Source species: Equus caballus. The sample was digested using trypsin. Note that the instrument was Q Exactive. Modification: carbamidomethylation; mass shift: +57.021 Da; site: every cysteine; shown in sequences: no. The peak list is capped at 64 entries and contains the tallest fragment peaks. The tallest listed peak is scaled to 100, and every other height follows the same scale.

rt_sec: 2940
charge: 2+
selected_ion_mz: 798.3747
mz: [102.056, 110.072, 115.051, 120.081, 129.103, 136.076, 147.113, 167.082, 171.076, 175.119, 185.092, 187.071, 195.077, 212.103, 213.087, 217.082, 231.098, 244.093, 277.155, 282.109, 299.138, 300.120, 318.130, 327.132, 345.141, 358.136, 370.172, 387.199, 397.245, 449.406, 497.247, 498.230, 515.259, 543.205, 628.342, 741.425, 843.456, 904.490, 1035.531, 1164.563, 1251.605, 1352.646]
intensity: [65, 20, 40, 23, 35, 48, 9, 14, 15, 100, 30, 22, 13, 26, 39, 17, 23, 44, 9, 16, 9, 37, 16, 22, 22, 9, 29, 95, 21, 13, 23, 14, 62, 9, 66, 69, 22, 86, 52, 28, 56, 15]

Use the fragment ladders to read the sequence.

Precursor at m/z 798.3747 and 2+, hence neutral mass 1594.735 Da.

y series from the C-terminal end, starting value H2O + H+ (19.018):
y1 175.119: +156.101 = R
y3 387.199: +212.080 = a mass that would fit D + P
y4 515.259: +128.060 = Q
y5 628.342: +113.083 = L/I
y6 741.425: +113.083 = L/I
y7 904.490: +163.065 = Y
y8 1035.531: +131.041 = M
y9 1164.563: +129.032 = E
y10 1251.605: +87.042 = S
y11 1352.646: +101.041 = T
Intact peptide (MH+) less the final y ion: 243.10 = a mass that would fit D + Q, or E + N, or G + W

From a start of one proton (1.007), the b ions read from the N-terminal end:
b 115.051: +114.044 = a gap consistent with N, or G + G
b 244.093: +129.042 = E
b 345.141: +101.048 = T

These steps get as far as [gap 114.044]ETSEMYLLQ[gap 212.080]R, leaving the gaps open. L = Leu or Ile.

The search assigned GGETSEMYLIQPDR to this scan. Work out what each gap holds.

114.044 Da is GG, whose residues add up to 114.043.
212.080 Da is PD, whose residues add up to 212.080.
Peptide mass: 1594.730 Da (calculated).

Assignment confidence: 99%
Annotation:
175.119 y1+
387.199 y3+
515.259 y4+
628.342 y5+
741.425 y6+
904.490 y7+
1035.531 y8+
1164.563 y9+
1251.605 y10+
1352.646 y11+
115.051 b2+
244.093 b3+
345.141 b4+
370.172 y3-NH3+
497.247 y4-H2O+
498.230 y4-NH3+
327.132 b4-H2O+
543.205 b6-H2O+
185.092 int. PD-CO
187.071 int. GE
213.087 int. PD
217.082 int. SE
231.098 int. ET
277.155 int. YL
300.120 int. ETS-H2O
318.130 int. ETS
102.056 Imm-E
136.076 Imm-Y